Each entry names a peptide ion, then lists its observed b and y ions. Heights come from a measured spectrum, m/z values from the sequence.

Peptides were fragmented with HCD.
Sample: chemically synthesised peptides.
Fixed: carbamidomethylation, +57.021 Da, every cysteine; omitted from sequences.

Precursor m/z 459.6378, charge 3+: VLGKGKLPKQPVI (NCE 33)
132.102=0.88 <y1>
213.160=0.61 <b2>
231.170=0.12 <y2>
270.181=0.07 <b3>
328.223=0.38 <y3>
341.218=0.13 <y6++>
348.742=0.11 <b7++>
397.760=0.01 <y7++>
398.276=0.07 <b4>
455.298=0.08 <b5>
456.282=0.05 <y4>
461.316=0.33 <b9++>
490.319=0.02 <y9++>
525.345=1.00 <b10++>
554.366=0.05 <y10++>
573.872=0.77 <b11++>
582.877=0.39 <y11++>
583.393=0.32 <b6>
584.377=0.06 <y5>
623.406=0.29 <b12++>
639.419=0.24 <y12++>
681.429=0.38 <y6>
696.477=0.18 <b7>
793.529=0.02 <b8>
794.513=0.08 <y7>
921.624=0.02 <b9>
922.608=0.03 <y8>
979.630=0.06 <y9>
1049.683=0.03 <b10>
1146.736=0.01 <b11>

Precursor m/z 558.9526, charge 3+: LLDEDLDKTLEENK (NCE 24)
147.113=0.01 <y1>
227.175=0.15 <b2>
261.156=0.02 <y2>
342.202=0.01 <b3>
367.190=0.01 <y6++>
390.198=0.01 <y3>
431.237=0.01 <y7++>
471.245=0.01 <b4>
488.751=0.01 <y8++>
519.241=0.01 <y4>
545.293=0.02 <y9++>
586.272=0.01 <b5>
602.806=0.04 <y10++>
632.325=0.01 <y5>
667.328=0.06 <y11++>
724.841=1.00 <y12++>
733.373=0.01 <y6>
781.383=0.29 <y13++>
814.383=0.01 <b7>
861.468=0.01 <y7>
942.478=0.01 <b8>
976.495=0.01 <y8>
1043.526=0.01 <b9>
1089.579=0.01 <y9>
1204.606=0.01 <y10>

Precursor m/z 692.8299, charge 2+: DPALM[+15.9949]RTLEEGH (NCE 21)
156.077=0.14 <y1>
213.098=0.05 <y2>
342.141=0.03 <y3>
471.183=0.01 <y4>
551.271=0.02 <y9++>
586.784=0.03 <b10++>
586.790=0.03 <y10++>
635.316=1.00 <y11++>
1043.519=0.04 <b9>
1172.562=0.04 <b10>
1172.573=0.04 <y10>
1229.583=0.05 <b11>

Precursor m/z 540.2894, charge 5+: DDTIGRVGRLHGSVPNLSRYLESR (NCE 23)
175.119=0.01 <y1>
231.061=0.08 <b2>
262.151=0.03 <y2>
332.109=0.02 <b3>
407.555=0.01 <b11+++>
412.223=0.32 <y10+++>
412.225=0.32 <y6++>
426.562=0.01 <b12+++>
445.246=0.01 <y11+++>
455.573=0.04 <b13+++>
455.741=0.02 <y7++>
488.595=0.12 <b14+++>
493.263=0.01 <y13+++>
512.283=0.03 <y8++>
569.304=0.04 <y9++>
610.828=0.01 <b11++>
617.831=1.00 <y10++>
639.339=0.02 <b12++>
667.365=0.01 <y11++>
682.855=0.08 <b13++>
732.389=0.18 <b14++>

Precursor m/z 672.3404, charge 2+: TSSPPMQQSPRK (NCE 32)
189.087=0.01 <b2>
400.267=0.03 <y3>
486.258=0.08 <y8++>
487.299=0.04 <y4>
534.785=1.00 <y9++>
578.301=0.17 <y10++>
615.357=0.03 <y5>
621.817=0.01 <y11++>
743.416=0.05 <y6>
874.456=0.03 <y7>
971.509=0.24 <y8>
1068.562=0.11 <y9>
1155.594=0.03 <y10>